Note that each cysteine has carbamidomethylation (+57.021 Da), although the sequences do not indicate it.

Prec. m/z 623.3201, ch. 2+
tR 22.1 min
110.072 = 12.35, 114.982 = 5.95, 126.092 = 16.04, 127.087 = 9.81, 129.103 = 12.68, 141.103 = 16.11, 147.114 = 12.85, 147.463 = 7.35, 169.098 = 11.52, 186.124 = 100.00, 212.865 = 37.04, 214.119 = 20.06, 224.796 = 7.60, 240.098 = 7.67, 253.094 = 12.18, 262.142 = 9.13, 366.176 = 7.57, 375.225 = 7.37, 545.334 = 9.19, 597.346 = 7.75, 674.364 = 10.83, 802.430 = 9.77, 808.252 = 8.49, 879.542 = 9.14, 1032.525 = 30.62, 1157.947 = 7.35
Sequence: NVTEQEK[Acetyl]IDK
Reliability: very high
Not ruled out: n/a
Modifications: acetylation on K7; Calculated monoisotopic mass: 1244.6248 Da; Precursor mass error: +0.6 ppm; Bonds covered: 7 of 9; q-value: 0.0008; Source protein: Alpha-enolase (ENO1, P06733); Position in protein: 83-92; Protein's organism: Homo sapiens
Identified fragments: 147.114 -> y1 | 262.142 -> y2 | 375.225 -> y3 | 545.334 -> y4 | 674.364 -> y5 | 802.430 -> y6 | 1032.525 -> y8 | 214.119 -> b2 | 129.103 -> y1-H2O | 186.124 -> a2 | 126.092 -> imm(K(ac)-NH3)

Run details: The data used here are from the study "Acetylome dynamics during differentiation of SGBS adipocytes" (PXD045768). The material is from Homo sapiens. Recorded for this sample: strain: SGBS; material: differentiating adipocytes (cells); treatment: adipogenic differentiation; extract: acetyl-lysine immunoaffinity enriched peptides. Enzyme: trypsin. Mass spectrometer: Q Exactive HF.